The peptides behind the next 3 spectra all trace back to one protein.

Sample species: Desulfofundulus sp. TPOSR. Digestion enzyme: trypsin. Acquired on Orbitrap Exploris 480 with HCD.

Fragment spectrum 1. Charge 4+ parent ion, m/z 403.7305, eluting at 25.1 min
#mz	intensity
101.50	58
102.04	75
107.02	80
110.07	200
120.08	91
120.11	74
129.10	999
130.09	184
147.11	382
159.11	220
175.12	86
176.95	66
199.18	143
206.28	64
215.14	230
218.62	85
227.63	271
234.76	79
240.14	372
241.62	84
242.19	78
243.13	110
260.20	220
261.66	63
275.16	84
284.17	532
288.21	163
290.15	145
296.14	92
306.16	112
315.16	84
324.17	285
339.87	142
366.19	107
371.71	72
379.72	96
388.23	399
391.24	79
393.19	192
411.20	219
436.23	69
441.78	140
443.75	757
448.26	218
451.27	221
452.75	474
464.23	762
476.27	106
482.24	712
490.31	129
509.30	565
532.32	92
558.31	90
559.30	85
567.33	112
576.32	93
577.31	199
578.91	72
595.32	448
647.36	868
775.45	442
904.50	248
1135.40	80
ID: SVHSALIEKAQGMLK
Probability correct: 99%
Peak assignments:
147.11  y1+
260.20  y2+
391.24  y3+
448.26  y4+
576.32  y5+
647.36  y6+
775.45  y7+
388.23  y7++
904.50  y8+
452.75  y8++
509.30  y9++
339.87  y9+++
324.17  b3+
411.20  b4+
482.24  b5+
241.62  b5++
595.32  b6+
129.10  y1-H2O+
130.09  y1-NH3+
242.19  y2-H2O+
379.72  y7-NH3++
443.75  y8-H2O++
306.16  b3-H2O+
393.19  b4-H2O+
464.23  b5-H2O+
577.31  b6-H2O+
159.11  a2+
567.33  a6+
215.14  internal-IE-CO
243.13  internal-IE
296.14  internal-HSA
110.07  imm(H)

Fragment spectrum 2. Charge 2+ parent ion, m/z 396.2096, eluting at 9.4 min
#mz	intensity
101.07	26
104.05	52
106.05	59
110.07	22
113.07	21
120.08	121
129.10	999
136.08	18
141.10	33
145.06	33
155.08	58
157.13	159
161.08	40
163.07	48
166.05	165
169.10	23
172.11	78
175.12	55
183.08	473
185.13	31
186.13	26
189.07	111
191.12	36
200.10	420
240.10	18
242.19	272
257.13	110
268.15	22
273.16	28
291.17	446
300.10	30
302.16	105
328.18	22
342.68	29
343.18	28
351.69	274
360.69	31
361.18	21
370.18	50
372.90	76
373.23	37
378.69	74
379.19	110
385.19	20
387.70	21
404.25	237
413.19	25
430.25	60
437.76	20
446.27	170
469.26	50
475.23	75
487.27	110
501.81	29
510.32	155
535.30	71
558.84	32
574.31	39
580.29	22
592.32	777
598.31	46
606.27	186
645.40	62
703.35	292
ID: AQGMLKGS
Probability correct: 99%
Peak assignments:
106.05  y1+
163.07  y2+
291.17  y3+
404.25  y4+
535.30  y5+
268.15  y5++
592.32  y6+
360.69  y7++
200.10  b2+
257.13  b3+
145.06  y2-H2O+
273.16  y3-H2O+
574.31  y6-H2O+
703.35  y7-NH3+
351.69  y7-H2O++
183.08  b2-NH3+
240.10  b3-NH3+
172.11  a2+
387.70  prec-NH3++
161.08  internal-GM-CO
186.13  internal-KG
189.07  internal-GM
242.19  internal-LK
302.16  internal-GML
373.23  internal-MLK
430.25  internal-GMLK
101.07  imm(Q)
104.05  imm(M)

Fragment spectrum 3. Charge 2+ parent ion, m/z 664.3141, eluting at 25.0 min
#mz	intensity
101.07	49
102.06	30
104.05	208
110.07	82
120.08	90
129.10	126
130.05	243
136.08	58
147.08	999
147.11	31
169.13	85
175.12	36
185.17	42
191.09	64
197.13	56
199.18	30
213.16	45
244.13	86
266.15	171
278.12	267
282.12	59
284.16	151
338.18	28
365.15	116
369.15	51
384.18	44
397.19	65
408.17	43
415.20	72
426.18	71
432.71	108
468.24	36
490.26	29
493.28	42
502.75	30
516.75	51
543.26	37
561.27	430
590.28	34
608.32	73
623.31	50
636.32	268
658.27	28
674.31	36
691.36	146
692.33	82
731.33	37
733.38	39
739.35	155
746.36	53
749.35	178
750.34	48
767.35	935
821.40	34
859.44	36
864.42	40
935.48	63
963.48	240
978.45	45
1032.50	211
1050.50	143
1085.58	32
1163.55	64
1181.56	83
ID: GSHSGPLMPVSMQ
Probability correct: 99%
Peak assignments:
147.08  y1+
278.12  y2+
365.15  y3+
561.27  y5+
282.12  b3+
369.15  b4+
426.18  b5+
636.32  b7+
767.35  b8+
384.18  b8++
432.71  b9++
963.48  b10+
1050.50  b11+
1181.56  b12+
130.05  y1-NH3+
543.26  y5-H2O+
408.17  b5-H2O+
749.35  b8-H2O+
1032.50  b11-H2O+
516.75  b11-H2O++
1163.55  b12-H2O+
608.32  a7+
935.48  a10+
169.13  internal-PV-CO
197.13  internal-PV
266.15  internal-PVS-H2O
284.16  internal-PVS
415.20  internal-MPVS
101.07  imm(Q)
104.05  imm(M)
110.07  imm(H)

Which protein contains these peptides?
Fructose-1,6-bisphosphate aldolase/phosphatase (fbp, A0A1M6EZI1, Desulfofundulus thermosubterraneus).

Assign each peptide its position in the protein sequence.
SVHSALIEKAQGMLK (22-36), AQGMLKGS (31-38), GSHSGPLMPVSMQ (265-277).

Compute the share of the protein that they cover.
Residue count: 30 covered of 364 total (8%).